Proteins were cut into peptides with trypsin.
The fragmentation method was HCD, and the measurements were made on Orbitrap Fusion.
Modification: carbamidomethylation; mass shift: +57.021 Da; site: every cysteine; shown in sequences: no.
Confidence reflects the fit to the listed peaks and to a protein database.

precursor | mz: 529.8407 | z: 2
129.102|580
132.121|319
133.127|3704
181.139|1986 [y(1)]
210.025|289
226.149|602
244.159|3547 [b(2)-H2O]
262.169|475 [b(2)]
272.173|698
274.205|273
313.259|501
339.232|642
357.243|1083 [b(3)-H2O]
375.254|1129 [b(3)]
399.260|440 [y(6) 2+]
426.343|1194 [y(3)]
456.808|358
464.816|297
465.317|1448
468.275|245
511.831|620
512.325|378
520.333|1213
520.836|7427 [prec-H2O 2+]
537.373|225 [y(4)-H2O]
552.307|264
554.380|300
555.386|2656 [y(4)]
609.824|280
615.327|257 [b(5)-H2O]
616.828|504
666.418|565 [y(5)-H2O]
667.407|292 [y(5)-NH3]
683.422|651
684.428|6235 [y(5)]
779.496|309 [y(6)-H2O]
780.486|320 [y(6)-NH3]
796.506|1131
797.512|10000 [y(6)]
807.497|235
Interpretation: K[+4.0251]ELEEK[+4.0251]IR[+6.0201] [low, 40%]; K[+4.0251]EIEEK[+4.0251]LR[+6.0201] [low, 40%]; EK[+4.0251]LEEK[+4.0251]IR[+6.0201] [very low, 15%]